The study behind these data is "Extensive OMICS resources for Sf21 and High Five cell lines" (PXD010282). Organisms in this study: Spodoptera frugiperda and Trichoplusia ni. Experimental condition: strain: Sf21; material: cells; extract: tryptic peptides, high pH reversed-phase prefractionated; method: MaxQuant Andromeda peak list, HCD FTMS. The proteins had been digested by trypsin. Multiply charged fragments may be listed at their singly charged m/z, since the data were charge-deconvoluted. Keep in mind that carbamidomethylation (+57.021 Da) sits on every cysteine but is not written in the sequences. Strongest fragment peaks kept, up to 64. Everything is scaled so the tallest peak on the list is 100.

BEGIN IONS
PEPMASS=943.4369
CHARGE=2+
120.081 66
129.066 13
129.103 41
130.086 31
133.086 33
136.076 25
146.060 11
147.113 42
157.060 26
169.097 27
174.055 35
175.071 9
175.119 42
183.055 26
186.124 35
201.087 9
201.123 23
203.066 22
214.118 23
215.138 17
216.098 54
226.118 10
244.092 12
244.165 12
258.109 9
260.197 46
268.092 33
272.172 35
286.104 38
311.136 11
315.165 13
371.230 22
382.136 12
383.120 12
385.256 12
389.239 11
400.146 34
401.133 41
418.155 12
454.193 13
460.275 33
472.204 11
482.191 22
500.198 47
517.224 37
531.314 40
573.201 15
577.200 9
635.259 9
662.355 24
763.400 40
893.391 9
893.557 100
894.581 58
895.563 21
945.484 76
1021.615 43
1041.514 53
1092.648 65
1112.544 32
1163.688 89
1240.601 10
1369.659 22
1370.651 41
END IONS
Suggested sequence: N(+0.98)STNVEQAFMTMAAEIK
Confidence: 0.95
Formula: C79H128N20O29S2
Monoisotopic mass: 1884.8598 Da
Mass error: -0.3 ppm
Intensity explained: 40%
Bond coverage: 13 of 16
Order taken from the database: N1-S2, T3-N4, F9-M10
Ion assignments:
147.113 y1 +K
260.197 y2 +I
389.239 y3 +E
460.275 y4 +A
531.314 y5 +A
662.355 y6 +M
763.400 y7 +T
1041.514 y9 +FM
1112.544 y10 +A
1240.601 y11 +Q
1369.659 y12 +E
203.066 b2 +N(+0.98)S
418.155 b4 +TN
517.224 b5 +V
129.103 y1-H2O
130.086 y1-NH3
371.230 y3-H2O
286.104 b3-H2O
400.146 b4-H2O
401.133 b4-NH3
500.198 b5-NH3
175.071 a2
315.165 internal-TNV
120.081 immonium F